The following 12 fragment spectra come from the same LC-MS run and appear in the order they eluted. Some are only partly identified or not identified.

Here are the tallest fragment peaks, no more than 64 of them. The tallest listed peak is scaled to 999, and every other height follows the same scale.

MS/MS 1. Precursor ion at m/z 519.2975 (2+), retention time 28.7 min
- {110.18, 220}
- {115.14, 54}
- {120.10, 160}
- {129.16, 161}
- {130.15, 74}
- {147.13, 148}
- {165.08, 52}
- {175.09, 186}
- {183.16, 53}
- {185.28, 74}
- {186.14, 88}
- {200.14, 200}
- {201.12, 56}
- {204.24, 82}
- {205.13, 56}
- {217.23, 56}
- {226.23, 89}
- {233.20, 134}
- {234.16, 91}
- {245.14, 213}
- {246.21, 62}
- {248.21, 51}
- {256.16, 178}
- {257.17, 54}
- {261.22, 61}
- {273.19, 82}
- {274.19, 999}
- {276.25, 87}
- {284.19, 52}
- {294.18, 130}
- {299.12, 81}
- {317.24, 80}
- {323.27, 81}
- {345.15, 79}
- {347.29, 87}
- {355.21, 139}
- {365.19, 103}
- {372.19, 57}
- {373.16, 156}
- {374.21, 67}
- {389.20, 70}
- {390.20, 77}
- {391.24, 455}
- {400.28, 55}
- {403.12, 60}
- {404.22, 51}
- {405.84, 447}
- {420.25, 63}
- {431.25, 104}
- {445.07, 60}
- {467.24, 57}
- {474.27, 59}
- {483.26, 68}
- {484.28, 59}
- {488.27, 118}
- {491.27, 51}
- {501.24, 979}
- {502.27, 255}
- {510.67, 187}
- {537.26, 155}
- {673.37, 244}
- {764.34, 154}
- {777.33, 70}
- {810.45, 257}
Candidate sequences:
#1 NLHK[Carbamidomethyl]VDVR	0.90
Modified residues: carbamidomethylation on K4; Calculated monoisotopic mass: 1036.5778 Da; Explained intensity: 36%; Bond coverage: 6 of 7; Order taken from the database: N1-L2
Fragment assignments: H immonium 110.18, y1 175.09, a2 200.14, y2-H2O 256.16, y2 274.19, b3 365.19, y3-NH3 372.19, y3 389.20, y6++ 405.84, y4 488.27, y5 673.37, b6 764.34, y6 810.45

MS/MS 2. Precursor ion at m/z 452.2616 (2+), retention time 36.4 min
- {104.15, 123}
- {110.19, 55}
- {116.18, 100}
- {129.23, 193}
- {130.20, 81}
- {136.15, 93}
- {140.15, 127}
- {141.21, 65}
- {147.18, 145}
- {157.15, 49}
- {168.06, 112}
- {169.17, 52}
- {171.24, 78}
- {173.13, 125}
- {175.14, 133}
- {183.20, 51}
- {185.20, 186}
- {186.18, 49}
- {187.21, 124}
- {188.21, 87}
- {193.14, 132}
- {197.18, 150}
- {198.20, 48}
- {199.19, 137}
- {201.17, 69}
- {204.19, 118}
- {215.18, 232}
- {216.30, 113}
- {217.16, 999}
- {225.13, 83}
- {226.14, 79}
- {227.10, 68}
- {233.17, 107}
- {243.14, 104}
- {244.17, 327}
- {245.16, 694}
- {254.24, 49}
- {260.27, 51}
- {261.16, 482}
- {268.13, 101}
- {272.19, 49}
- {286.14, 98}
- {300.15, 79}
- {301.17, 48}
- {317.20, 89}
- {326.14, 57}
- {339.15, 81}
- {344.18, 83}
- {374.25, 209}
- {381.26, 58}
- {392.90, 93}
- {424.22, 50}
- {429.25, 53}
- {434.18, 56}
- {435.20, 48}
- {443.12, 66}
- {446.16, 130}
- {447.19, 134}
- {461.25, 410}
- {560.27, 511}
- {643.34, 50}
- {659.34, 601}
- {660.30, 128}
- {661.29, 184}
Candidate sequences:
#1 TE[Methyl]VVSIGGK	0.85
Modified residues: methylation on E2; Calculated monoisotopic mass: 902.5073 Da; Explained intensity: 52%; Bond coverage: 7 of 8; Order taken from the database: T1-E2
Fragment assignments: y1 147.18, y2 204.19, a2 217.16, y3-H2O 243.14, y3-NH3 244.17, b2 245.16, y3 261.16, b3-H2O 326.14, b3 344.18, y4 374.25, y5 461.25, y6 560.27, b6 643.34, y7 659.34, y7 isotope 660.30

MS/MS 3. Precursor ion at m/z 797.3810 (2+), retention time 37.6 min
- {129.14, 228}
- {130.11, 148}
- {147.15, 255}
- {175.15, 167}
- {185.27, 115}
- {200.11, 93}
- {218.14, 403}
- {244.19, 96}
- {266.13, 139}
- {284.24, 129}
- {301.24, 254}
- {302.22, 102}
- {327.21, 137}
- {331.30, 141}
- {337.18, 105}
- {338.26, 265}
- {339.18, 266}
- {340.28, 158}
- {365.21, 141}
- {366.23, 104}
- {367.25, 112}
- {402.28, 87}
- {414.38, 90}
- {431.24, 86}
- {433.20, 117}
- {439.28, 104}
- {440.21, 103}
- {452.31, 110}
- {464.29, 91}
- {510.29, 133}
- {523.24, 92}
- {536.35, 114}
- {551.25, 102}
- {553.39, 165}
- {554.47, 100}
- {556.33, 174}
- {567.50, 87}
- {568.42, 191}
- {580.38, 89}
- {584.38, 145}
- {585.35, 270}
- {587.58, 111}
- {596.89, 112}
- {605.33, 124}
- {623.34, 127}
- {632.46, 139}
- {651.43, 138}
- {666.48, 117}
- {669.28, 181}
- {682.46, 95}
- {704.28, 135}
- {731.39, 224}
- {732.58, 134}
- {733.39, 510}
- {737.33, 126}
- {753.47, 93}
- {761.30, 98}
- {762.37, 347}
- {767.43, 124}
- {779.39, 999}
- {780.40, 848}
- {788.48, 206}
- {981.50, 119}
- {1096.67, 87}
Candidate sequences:
#1 EGPAE[Methyl]DHANQEAIAK	0.85
Modified residues: methylation on E5; Calculated monoisotopic mass: 1592.7431 Da; Explained intensity: 21%; Bond coverage: 7 of 14; Order taken from the database: E1-P3, A4-E5, H7-E11
Fragment assignments: y1-H2O 129.14, y1 147.15, y2-H2O 200.11, y2 218.14, b3-H2O 266.13, b3 284.24, a4 327.21, y3 331.30, b4-H2O 337.18, y4 402.28, a6 585.35, precursor-H2O++ 788.48, y9 981.50, y10 1096.67

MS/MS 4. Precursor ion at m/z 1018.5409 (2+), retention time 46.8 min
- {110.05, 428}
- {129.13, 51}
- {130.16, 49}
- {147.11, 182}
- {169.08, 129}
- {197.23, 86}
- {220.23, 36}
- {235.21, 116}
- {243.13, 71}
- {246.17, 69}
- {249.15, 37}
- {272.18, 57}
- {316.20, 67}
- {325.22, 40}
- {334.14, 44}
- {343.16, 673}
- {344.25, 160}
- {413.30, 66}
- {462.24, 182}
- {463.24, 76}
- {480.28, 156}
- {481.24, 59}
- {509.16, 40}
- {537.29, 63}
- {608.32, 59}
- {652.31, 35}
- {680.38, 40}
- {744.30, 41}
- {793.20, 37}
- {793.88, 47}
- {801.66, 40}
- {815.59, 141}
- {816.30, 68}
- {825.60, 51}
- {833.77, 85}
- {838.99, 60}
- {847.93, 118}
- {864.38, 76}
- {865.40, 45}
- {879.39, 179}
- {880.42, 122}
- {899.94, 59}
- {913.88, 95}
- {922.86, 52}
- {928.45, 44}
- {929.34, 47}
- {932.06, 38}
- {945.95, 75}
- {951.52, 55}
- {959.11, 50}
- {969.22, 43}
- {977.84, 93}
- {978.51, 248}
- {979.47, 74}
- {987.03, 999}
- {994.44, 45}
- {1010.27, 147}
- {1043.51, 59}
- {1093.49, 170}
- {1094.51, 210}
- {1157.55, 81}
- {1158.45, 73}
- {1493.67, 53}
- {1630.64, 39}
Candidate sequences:
#1 RNM[Oxidation]INVALNN[Deamidated]GTLQHPVK	0.95
Modified residues: oxidation on M3 and deamidation on N10; Calculated monoisotopic mass: 2035.0633 Da; Explained intensity: 40%; Bond coverage: 10 of 17; Order taken from the database: R1-V6, G11-L13
Fragment assignments: H immonium 110.05, y1 147.11, a2 243.13, y2 246.17, y3-H2O 325.22, y3 343.16, y4-H2O 462.24, y4 480.28, y4 isotope 481.24, y5 608.32, b6 744.30, b7 815.59, y8 879.39, y8 isotope 880.42, b8 928.45, y9 994.44, precursor-NH3++ 1010.27, b10 1157.55, b10 isotope 1158.45

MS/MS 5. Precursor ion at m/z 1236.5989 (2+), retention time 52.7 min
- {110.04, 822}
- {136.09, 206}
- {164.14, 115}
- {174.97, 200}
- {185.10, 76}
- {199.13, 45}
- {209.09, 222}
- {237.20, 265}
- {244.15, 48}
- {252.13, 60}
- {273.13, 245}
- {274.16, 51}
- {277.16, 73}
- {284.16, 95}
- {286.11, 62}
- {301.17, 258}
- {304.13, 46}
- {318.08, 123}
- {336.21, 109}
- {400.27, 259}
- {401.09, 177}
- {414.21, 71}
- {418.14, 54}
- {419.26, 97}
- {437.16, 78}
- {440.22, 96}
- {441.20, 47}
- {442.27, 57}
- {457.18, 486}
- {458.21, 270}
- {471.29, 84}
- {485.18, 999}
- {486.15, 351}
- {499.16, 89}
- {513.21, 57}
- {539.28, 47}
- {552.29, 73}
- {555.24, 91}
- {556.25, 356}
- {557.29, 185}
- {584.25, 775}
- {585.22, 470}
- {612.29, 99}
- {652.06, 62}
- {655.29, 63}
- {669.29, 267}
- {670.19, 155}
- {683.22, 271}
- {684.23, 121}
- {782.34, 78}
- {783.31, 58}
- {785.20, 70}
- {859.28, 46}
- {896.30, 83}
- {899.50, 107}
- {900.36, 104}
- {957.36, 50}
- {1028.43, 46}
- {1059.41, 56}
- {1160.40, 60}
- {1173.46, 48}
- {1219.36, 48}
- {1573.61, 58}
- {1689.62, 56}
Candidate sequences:
#1 ALYHVVTN[Deamidated]GAVGETYNIGGHNER	0.90
Modified residues: deamidation on N8; Calculated monoisotopic mass: 2471.1830 Da; Explained intensity: 58%; Bond coverage: 15 of 22; Order taken from the database: A1-L2, Y3-H4, T7-N8, G9-E13
Fragment assignments: H immonium 110.04, Y immonium 136.09, y1 174.97, b2 185.10, y2-H2O 286.11, y2 304.13, y3-H2O 400.27, y3 418.14, a4 457.18, b4 485.18, b4 isotope 486.15, y4 555.24, a5 556.25, b5 584.25, y5 612.29, a6 655.29, y6 669.29, b6 683.22, b6 isotope 684.23, y7 782.34, y8 896.30, b8 899.50, y9 1059.41, y10 1160.40, y15 1573.61

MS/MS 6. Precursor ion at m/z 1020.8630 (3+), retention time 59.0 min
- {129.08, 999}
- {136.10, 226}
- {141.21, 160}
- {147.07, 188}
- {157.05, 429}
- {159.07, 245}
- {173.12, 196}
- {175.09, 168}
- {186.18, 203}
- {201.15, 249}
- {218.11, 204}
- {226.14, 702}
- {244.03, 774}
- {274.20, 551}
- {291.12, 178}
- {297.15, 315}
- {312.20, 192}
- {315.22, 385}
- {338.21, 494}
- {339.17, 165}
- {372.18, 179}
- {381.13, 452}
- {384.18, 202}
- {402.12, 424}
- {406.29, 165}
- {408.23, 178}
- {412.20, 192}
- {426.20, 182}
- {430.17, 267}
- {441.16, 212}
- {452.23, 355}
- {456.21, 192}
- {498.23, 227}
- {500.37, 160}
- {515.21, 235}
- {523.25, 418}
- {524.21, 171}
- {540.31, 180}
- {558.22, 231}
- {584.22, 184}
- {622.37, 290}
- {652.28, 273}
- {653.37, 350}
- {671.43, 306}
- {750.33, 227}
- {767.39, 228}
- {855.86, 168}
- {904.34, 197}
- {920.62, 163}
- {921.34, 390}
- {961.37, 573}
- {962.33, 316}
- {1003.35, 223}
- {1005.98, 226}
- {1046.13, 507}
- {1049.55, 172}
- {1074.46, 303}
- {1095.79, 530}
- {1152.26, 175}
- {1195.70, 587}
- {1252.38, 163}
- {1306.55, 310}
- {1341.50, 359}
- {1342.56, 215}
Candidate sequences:
#1 GVSADQISIVSYGK[Carbamidomethyl]EKPAVLGHDEAAYAK	0.35
#2 GVSADQISIVSYGKEK[Carbamidomethyl]PAVLGHDEAAYAK	0.35
Localization is not certain.
Fragment assignments under the best match: a2 or y1-H2O 129.08, Y immonium 136.10, y1 147.07, b2 157.05, y2-NH3 201.15, y2 218.11, b3 244.03, b4-H2O 297.15, b4 315.22, y3 381.13, y7++ 384.18, b5-H2O 412.20, b5 430.17, y4 452.23, y5 523.25, y5 isotope 524.21, b6 558.22, y6 652.28, b7 or y13++ 671.43, y7-NH3 750.33, y7 767.39, y8 904.34, y17++ 921.34, y9 961.37, y9 isotope 962.33, y19++ 1046.13, y10 1074.46, y20++ 1095.79, y21++ 1152.26, y22++ 1195.70, y23++ 1252.38, y13 1341.50, y13 isotope 1342.56

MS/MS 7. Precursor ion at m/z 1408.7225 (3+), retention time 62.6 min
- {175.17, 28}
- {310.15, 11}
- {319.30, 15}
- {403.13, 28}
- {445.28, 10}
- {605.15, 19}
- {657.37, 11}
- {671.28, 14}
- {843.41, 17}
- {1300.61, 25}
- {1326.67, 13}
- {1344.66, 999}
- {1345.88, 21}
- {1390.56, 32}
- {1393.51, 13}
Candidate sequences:
#1 QHGHEEFIYLSGGILEVQPGSVTVLADTAIRGQDLDEAR isolated at M+3	0.60
Fragment assignments: y1 175.17, y36+++ 1300.61, y12 1344.66

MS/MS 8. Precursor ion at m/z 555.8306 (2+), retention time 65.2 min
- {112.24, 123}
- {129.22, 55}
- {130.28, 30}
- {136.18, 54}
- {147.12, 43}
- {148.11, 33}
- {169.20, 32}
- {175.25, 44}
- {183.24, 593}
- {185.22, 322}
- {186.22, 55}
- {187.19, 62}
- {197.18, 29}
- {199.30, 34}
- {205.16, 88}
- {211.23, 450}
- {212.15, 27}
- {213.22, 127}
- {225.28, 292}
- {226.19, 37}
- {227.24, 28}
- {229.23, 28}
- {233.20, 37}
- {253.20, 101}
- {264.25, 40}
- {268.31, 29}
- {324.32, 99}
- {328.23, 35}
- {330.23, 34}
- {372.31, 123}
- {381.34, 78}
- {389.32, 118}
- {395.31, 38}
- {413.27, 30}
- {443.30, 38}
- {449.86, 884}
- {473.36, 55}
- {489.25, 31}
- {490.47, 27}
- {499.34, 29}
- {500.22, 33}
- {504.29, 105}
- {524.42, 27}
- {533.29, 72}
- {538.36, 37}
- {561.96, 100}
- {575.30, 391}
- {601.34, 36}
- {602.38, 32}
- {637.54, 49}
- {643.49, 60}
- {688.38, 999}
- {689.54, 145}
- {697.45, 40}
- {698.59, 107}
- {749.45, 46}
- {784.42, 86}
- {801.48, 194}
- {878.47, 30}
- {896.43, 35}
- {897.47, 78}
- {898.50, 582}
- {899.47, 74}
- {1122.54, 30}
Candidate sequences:
#1 LVPIIADE[Methyl]AR	0.90
Modified residues: methylation on E8; Calculated monoisotopic mass: 1109.6445 Da; Explained intensity: 55%; Bond coverage: 8 of 9; Order taken from the database: E8-A9
Fragment assignments: y1 175.25, a2 185.22, b2 213.22, y2-NH3 229.23, y3-NH3 372.31, y3 389.32, a4 395.31, y8++ 449.86, y9++ 499.34, y4 504.29, y5 575.30, y6 688.38, y6 isotope 689.54, y7-NH3 784.42, y7 801.48, y8 898.50, y8 isotope 899.47

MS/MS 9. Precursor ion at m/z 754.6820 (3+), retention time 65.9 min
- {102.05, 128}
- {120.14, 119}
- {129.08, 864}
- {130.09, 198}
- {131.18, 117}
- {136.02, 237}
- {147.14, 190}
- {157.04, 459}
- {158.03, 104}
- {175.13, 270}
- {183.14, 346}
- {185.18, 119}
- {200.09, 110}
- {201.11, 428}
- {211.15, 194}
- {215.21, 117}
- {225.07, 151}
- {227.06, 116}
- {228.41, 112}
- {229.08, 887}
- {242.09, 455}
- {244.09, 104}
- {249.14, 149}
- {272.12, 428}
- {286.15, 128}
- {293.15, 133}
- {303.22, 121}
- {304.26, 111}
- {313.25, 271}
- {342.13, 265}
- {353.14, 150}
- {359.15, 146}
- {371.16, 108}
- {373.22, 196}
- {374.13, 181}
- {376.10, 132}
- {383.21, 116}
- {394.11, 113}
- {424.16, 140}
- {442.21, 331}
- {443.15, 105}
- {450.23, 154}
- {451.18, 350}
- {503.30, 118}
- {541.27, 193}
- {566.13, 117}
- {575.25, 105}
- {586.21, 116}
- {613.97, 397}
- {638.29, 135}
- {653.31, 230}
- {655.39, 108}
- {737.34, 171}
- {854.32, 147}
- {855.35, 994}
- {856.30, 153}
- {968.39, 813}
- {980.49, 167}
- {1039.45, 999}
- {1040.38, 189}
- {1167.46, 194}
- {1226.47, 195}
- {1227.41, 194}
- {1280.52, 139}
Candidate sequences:
#1 GVEPIYETM[Oxidation]PGW[Dioxidation]SESTFGVK	0.75
Fragment assignments: F immonium 120.14, a2 or y1-H2O 129.08, Y immonium 136.02, y1 147.14, b2 157.04, b3 286.15, y3 303.22, b4 383.21, y4 450.23, y11++ 613.97, y6 638.29, y8 854.32, y11 1226.47

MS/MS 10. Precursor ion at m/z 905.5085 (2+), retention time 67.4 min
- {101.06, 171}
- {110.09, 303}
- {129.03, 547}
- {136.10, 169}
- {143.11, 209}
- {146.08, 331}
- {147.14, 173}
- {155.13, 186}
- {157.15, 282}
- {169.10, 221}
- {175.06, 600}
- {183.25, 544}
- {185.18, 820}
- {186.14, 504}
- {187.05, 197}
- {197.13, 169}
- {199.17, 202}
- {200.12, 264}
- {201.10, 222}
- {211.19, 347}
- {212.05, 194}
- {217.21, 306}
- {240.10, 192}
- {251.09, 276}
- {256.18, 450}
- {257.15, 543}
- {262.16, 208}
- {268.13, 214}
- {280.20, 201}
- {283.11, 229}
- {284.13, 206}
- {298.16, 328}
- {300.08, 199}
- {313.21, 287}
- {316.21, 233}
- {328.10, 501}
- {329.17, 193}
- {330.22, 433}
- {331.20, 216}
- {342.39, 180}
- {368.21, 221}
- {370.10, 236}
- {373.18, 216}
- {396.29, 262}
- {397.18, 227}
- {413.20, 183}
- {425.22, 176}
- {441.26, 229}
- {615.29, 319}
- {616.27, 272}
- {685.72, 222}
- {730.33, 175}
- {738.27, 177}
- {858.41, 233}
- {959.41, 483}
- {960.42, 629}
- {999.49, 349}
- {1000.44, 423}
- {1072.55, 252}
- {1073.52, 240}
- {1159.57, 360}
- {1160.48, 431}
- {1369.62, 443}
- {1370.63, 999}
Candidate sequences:
#1 IAAGQPLSITQDE[Methyl]VVVR	0.85
Modified residues: methylation on E13; Calculated monoisotopic mass: 1808.9996 Da; Explained intensity: 29%; Bond coverage: 12 of 16; Order taken from the database: I1-A2, P6-L7, E13-V14
Fragment assignments: a2 or y1-H2O 157.15, y1 175.06, b2 185.18, b3 256.18, b4 313.21, y3 373.18, a5 413.20, b5 441.26, y5 615.29, y12++ 685.72, y6 730.33, b8 738.27, y7 858.41, y8 959.41, y9 1072.55, y10 1159.57, y12 1369.62

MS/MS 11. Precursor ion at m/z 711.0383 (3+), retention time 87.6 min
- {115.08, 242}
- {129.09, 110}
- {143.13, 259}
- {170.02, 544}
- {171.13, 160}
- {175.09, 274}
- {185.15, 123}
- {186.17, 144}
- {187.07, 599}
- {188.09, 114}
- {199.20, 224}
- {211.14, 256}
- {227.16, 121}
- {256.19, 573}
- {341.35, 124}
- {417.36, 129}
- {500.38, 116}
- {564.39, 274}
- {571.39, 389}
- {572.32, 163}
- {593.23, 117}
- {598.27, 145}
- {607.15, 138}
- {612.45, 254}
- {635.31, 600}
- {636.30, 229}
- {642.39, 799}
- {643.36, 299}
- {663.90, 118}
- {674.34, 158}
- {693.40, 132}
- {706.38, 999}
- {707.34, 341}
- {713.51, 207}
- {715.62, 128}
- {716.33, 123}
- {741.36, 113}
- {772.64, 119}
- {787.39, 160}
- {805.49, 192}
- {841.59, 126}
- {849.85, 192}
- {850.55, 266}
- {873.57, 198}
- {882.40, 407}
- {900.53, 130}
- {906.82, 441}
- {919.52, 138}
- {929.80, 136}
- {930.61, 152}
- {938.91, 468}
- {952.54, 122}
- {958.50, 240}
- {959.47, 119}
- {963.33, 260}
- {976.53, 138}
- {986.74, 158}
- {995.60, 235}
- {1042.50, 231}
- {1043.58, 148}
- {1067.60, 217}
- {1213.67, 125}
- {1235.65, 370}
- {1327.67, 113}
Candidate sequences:
#1 AALISRPW[Dioxidation]DLGNVAAM[Oxidation]LER	0.80
Fragment assignments: a2 115.08, b2 143.13, y1 175.09, b3 256.19, y3 417.36, y4 564.39, b11++ 607.15, b6 612.45, y5 635.31, y5 isotope 636.30, b12++ or y17+++ 663.90, y6 706.38, y6 isotope 707.34, b13++ 713.51, y7-H2O 787.39, y7 805.49, y15++ 882.40, y8 919.52, y16++ 938.91, y9-H2O 958.50, y9-H2O isotope 959.47, y9 976.53, b9 1042.50, b9 isotope 1043.58

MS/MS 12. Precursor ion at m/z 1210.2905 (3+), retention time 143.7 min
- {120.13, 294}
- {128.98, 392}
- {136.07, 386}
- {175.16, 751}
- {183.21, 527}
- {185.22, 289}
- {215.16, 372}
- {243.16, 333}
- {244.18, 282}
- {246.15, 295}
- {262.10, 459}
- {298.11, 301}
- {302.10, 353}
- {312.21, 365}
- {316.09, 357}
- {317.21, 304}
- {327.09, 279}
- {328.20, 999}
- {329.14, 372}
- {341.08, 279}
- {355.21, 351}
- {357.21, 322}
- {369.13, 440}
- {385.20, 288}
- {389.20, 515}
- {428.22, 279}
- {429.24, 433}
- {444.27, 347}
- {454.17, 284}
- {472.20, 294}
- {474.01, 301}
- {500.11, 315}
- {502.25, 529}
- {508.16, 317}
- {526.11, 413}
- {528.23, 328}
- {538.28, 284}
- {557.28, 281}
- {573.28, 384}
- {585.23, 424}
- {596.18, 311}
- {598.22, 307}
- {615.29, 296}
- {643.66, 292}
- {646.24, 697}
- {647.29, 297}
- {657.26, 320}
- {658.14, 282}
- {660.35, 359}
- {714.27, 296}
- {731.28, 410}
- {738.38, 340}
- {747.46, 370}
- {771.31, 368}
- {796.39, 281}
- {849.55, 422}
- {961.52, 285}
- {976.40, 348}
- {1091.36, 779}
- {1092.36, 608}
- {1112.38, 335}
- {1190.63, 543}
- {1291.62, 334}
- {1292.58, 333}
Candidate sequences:
#1 VDLVTSDGIKFPQSGTLEFSDVTVDQTTGSITLR isolated at M+2	0.90
Modified residues: none; Calculated monoisotopic mass: 3625.8363 Da; Explained intensity: 29%; Bond coverage: 12 of 33; Order taken from the database: V1-D2, V4-T5, D7-V22, V24-D25, Q26-T27, G29-S30, T32-L33
Fragment assignments: F immonium 120.13, y1 175.16, b2 215.16, b3 328.20, y3 389.20, y4 502.25, b5 528.23, b6 615.29, y6 646.24, y6 isotope 647.29, y7 747.46, y9 976.40, y11 1190.63, y12 1291.62, y12 isotope 1292.58

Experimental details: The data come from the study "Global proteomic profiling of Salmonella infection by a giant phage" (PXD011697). The sample was obtained from Salmonella phage SPN3US. Proteins were subjected to digestion with trypsin. Recorded on Orbitrap Fusion Lumos. Fragments were measured at unit resolution, so match them within 0.5 m/z.